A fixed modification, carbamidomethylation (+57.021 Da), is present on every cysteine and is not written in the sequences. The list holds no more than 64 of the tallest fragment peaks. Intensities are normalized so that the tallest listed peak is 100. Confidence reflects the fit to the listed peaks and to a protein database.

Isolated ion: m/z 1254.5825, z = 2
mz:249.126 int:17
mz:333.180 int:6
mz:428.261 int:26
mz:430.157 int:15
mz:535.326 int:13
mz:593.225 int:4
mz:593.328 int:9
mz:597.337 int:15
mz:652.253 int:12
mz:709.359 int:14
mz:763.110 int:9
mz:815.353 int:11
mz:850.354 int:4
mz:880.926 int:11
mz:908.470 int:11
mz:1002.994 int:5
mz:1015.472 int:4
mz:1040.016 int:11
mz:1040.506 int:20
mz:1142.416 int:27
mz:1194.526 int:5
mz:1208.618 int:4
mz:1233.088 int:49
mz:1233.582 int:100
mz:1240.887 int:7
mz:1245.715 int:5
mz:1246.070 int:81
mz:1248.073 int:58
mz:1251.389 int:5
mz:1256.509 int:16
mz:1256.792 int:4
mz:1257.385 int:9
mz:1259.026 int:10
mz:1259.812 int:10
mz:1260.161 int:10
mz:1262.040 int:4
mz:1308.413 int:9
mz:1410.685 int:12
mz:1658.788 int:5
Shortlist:
1. [+43.0058]-AAEDYGVTKTDMFQTVDLFEGK (0.30)
2. other (0.70)
Marked peaks:
ion	m/z
y3	333.18
b4	430.16
b5	593.23
y5	593.33
b8	850.35
y8	908.47
y18^2+	1040.02
b11	1194.53
precursor-NH3^2+	1246.07
y14	1658.79

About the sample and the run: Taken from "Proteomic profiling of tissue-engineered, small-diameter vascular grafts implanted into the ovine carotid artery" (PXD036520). Species sampled: Ovis aries. The digesting enzyme was trypsin. Instrument = timsTOF Pro.